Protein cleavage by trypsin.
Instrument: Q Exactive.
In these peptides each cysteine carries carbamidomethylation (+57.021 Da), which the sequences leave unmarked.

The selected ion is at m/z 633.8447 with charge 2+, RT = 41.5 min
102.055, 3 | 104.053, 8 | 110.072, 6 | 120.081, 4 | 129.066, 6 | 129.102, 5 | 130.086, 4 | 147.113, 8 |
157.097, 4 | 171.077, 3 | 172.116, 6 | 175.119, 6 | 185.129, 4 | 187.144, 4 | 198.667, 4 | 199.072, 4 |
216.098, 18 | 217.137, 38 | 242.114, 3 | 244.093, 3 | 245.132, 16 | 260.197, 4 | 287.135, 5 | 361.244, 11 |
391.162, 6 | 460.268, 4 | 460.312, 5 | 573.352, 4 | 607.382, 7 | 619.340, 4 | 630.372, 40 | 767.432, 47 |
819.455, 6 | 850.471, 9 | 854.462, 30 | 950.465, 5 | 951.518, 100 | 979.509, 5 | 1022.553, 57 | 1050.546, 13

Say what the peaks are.
104.053 = M immonium, 110.072 = H immonium, 175.119 = y1, 185.129 = internal IA, 217.137 = a2, 245.132 = b2, 460.268 = y3, 573.352 = y4, 630.372 = y5, 767.432 = y6, 854.462 = y7, 951.518 = y8, 1022.553 = y9

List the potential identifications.
MIAPSHGIVWR
How sure: 99%
Close rivals: none close
Likely interfering peptide: TNAENEFVTIK (2+, m/z 633.32): 147.113 = y1, 216.098 = b2, 260.197 = y2, 287.135 = b3, 361.244 = y3, 460.312 = y4, 607.382 = y5, 850.471 = y7, 979.509 = y8, 1050.546 = y9